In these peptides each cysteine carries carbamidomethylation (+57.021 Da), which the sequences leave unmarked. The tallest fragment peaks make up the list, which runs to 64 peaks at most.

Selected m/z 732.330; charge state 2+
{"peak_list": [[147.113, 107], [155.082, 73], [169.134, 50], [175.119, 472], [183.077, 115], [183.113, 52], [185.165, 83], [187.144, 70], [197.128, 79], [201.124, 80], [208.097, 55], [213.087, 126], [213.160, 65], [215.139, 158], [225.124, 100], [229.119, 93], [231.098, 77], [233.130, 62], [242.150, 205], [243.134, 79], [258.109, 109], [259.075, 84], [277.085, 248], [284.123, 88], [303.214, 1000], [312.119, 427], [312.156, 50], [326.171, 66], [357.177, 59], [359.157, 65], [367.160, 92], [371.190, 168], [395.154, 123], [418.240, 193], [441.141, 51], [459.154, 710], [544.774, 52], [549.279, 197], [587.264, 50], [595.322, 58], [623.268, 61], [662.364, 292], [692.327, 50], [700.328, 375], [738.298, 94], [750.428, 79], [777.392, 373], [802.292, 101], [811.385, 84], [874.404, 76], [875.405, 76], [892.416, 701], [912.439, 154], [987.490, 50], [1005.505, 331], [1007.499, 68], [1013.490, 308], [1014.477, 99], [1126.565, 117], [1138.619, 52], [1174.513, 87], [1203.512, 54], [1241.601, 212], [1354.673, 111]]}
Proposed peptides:
* (-17.03)-QAEM(+15.99)LDDLMDKR	firm
Modified residues: cyclisation to pyroglutamate on the N-terminus and oxidation on M4 | Chemical formula: C59H98N16O23S2 | Explained intensity: 64% | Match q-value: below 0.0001 | Protein: Adenylate kinase 2, mitochondrial (Ak2, P29410) | Precursor neutral mass: 1462.645 Da | Residues the ladder does not order: Q1-A2
Peak assignments: {"a2": 155.08, "y1": 175.12, "b2": 183.08, "int(LD-CO)": 201.12, "int(LD)": 229.12, "int(EM(+15.99)-H2O)": 259.08, "int(EM(+15.99))": 277.09, "a3": 284.12, "y2": 303.21, "b3": 312.12, "b4-CH4SO": 395.15, "y3": 418.24, "b4-H2O": 441.14, "b4": 459.15, "y4": 549.28, "b6-CH4SO": 623.27, "y5": 662.36, "p-CH4SO++": 700.33, "b7-CH4SO": 738.30, "y6": 777.39, "b7": 802.29, "y7-H2O": 874.40, "y7-H2O iso1": 875.41, "y7": 892.42, "y8-H2O": 987.49, "y8": 1005.51}

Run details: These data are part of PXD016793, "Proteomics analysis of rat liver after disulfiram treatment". This one is from Rattus norvegicus. Proteolysis was carried out with trypsin. Run on Q Exactive, fragmented with HCD.